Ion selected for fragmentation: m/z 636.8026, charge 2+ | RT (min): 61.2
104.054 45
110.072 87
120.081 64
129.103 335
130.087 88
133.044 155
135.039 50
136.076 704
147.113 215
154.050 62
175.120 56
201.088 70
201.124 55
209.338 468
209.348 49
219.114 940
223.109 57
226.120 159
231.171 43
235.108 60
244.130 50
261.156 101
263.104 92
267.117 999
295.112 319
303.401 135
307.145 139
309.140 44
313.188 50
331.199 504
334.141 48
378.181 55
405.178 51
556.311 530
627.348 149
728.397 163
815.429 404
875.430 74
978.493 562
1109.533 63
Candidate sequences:
1) YMYSTAPQPSK: firm, 99%
Calculated monoisotopic mass: 1271.5856 Da
Precursor error: +3.9 ppm
Matched intensity: 64%
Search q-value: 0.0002
Protein match: [Pyruvate dehydrogenase (acetyl-transferring)] kinase, mitochondrial (Pdk, P91622)
Taxon: Drosophila melanogaster
Observed mass: 1271.591 Da
Ions assigned: 104.05 (imm(M)) | 129.10 (y1-H2O+) | 130.09 (y1-NH3+) | 136.08 (imm(Y)) | 147.11 (y1+) | 226.12 (int PQ) | 267.12 (a2+) | 295.11 (b2+) | 313.19 (y3-H2O+) | 331.20 (y3+) | 556.31 (y5+) | 627.35 (y6+) | 728.40 (y7+) | 815.43 (y8+) | 978.49 (y9+) | 1109.53 (y10+)

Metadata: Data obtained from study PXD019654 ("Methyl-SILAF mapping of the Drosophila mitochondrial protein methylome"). Organism: Drosophila melanogaster. The proteins underwent trypsin digestion. Fragmentation = HCD.